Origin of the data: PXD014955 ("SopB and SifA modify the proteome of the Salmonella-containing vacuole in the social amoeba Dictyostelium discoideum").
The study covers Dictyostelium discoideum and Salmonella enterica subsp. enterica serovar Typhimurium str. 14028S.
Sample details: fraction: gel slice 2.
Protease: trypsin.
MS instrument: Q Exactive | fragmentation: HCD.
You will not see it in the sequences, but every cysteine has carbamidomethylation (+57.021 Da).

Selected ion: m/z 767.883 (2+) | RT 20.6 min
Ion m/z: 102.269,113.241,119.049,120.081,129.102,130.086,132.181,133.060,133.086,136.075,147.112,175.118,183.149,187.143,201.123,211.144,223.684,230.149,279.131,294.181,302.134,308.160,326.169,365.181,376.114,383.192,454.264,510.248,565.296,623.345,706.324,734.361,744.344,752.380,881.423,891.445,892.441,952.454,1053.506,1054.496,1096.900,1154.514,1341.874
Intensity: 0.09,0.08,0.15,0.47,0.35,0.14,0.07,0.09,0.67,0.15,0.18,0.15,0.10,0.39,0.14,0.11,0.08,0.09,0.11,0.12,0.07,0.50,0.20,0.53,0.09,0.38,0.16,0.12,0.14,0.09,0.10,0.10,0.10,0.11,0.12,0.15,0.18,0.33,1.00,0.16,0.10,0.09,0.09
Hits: {"(pyro)-QLTGVTAEELSEFK": "very strong"}
Modified residues: cyclisation to pyroglutamate on the N-terminus
Chemical formula: C68H107N15O25
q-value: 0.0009
Order taken from the database: Q1-T3, E9-L10, S11-E12
Peaks accounted for:
120.08 → imm F
129.10 → y1-H2O+
130.09 → y1-NH3+
147.11 → y1+
201.12 → internal-VT
294.18 → y2+
302.13 → internal-TAE
308.16 → b3-H2O+
326.17 → b3+
365.18 → b4-H2O+
383.19 → b4+
510.25 → y4+
565.30 → b6-H2O+
734.36 → y6-H2O+
752.38 → y6+
881.42 → y7+
952.45 → y8+
1053.51 → y9+